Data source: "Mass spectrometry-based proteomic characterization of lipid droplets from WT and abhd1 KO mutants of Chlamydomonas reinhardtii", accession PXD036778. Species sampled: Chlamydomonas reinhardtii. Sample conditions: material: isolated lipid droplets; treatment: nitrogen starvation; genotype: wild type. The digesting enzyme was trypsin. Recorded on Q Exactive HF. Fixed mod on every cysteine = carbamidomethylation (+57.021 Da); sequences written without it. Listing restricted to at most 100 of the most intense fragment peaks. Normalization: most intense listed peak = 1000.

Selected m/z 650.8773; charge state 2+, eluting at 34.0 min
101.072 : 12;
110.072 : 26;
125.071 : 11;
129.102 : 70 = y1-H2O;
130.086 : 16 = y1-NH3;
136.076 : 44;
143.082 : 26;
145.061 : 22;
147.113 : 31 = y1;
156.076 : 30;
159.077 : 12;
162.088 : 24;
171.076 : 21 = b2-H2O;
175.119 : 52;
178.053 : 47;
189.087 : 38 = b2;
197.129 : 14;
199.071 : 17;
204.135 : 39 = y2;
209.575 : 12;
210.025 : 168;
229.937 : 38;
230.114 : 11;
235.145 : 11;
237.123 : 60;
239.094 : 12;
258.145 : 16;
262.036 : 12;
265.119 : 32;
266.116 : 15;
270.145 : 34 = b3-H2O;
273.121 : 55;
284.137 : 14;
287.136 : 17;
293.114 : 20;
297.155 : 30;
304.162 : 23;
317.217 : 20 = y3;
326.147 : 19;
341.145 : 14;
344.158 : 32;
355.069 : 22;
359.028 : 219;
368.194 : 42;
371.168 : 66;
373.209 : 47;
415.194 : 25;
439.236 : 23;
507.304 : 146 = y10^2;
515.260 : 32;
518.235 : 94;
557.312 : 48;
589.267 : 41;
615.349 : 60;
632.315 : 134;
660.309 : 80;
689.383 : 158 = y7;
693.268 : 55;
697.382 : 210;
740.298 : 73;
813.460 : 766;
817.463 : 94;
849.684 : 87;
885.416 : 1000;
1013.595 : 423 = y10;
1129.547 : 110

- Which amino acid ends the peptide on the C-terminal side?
  Lysine, K.

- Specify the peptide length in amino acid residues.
  13 residues.

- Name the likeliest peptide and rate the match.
  #1 STVPVKTAEAIGK | very strong, 99%
Probably co-isolated: AASGQPGAAAFSGAH, charge 2, m/z 650.31; its peaks: 143.08 [b2], 156.08 [y1], 230.11 [b3], 284.14 [y3], 287.14 [b4], 371.17 [y4], 415.19 [b5], 518.24 [y5], 660.31 [y7], 885.42 [y10]